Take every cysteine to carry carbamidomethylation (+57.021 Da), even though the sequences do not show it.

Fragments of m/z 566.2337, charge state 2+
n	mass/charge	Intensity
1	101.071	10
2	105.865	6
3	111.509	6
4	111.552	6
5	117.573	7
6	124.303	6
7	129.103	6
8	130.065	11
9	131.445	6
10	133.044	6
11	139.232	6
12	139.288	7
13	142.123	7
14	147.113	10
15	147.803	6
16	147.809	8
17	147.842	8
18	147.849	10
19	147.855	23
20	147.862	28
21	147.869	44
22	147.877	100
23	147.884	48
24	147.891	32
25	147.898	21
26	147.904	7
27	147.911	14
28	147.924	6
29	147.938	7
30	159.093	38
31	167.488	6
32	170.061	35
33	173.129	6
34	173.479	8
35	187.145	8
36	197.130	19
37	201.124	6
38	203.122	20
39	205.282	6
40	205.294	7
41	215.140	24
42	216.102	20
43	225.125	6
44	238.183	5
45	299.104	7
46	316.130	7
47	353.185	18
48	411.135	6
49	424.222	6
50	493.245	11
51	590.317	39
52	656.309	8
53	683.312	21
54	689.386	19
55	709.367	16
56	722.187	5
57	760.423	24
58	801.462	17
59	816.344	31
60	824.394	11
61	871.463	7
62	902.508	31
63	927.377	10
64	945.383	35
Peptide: WECYSCVK - 90%
PTMs: only the fixed ones | Elemental formula: C49H70N12O15S2 | Error: +0.3 ppm | Share of listed intensity explained: 16% | Source protein: Adenylylsulphate reductase, beta subunit (aprB, Q72DT3) | Protein's organism: Nitratidesulfovibrio vulgaris | Neutral mass: 1130.453 Da
Ion assignments: y1 = 147.113 | y4 = 493.245 | y5 = 656.309 | y6 = 816.344 | y7 = 945.383 | b2 = 316.130 | y1-H2O = 129.103 | y7-H2O = 927.377 | imm(C(cam)) = 133.044 | imm(W) = 159.093

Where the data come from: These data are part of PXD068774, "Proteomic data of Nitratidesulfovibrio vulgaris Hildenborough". The sample was taken from Nitratidesulfovibrio vulgaris str. Hildenborough. The sample: strain: Hildenborough DSM 644; material: whole cell pellet; treatment: no sulfamethoxazole; dose: 0 µM; medium: hydrogen, acetate, sulfate; time: day 31, late stationary phase; extract: tryptic digest of crude extract. The sample was digested using trypsin. MS instrument: Orbitrap Fusion | fragmentation: HCD.